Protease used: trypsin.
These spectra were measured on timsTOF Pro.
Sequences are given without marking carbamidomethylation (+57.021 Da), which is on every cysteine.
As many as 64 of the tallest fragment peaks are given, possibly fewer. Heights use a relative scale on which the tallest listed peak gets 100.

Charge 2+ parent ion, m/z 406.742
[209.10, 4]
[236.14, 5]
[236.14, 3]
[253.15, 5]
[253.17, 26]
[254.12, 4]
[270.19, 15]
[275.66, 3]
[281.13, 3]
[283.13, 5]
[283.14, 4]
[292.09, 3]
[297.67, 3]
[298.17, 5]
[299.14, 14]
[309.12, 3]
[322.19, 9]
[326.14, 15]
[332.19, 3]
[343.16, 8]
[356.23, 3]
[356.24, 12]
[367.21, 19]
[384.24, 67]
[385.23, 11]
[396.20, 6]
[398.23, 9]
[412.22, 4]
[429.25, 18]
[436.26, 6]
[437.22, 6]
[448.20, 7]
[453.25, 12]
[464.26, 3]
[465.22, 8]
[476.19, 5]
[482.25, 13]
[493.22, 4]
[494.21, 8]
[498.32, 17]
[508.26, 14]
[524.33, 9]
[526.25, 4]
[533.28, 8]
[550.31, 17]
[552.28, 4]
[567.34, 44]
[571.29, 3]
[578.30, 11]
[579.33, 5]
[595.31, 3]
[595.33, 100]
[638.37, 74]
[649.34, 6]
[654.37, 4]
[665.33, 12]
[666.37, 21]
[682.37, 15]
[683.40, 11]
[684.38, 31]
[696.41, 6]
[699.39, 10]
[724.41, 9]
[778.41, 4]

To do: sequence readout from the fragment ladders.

Precursor record: m/z 406.742 | charge 2+ | neutral mass 811.469 Da.

Series: y; read from: C-terminus; start: water plus a proton (19.018):
y? 332.19: +313.17 = a gap (residues unknown)
y? 429.25: +97.06 = P
y? 699.39: +270.14 = a gap that could be N + R
Last y -> MH+ (whole peptide): 113.09 = L/I

In the b series, reading runs from the N-terminus and begins at a proton (1.007):
b2 270.19: +269.18 = a gap that could be L/I + R
b3 384.24: +114.05 = N
b5 595.33: +211.09 = a gap that could be N + P
b6 666.37: +71.04 = A
(MH+ - H2O) less the final b ion: 128.10 = K

From b 270.19, y 699.39 and the neutral mass: 156.10 = R
From b 595.33, y 332.19 and the neutral mass: 114.04 = N

Match: IRNPNAK, calculated mass 811.466 Da. Telling L from I takes more than these masses.

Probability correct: 99%
Matched peaks: b2-17 = 253.17, b2 = 270.19, internal-PNA = 283.14, b5^2 = 298.17, internal-NPN = 326.14, y3 = 332.19, a3 = 356.24, b3-17 = 367.21, b3 = 384.24, precursor-17^2 = 398.23, y4-17 = 412.22, y4 = 429.25, b4-17 = 464.26, internal-RNPN = 482.25, a5 = 567.34, b5-17 = 578.30, b5 = 595.33, a6 = 638.37, b6-17 = 649.34, b6 = 666.37, y6-17 = 682.37, y6 = 699.39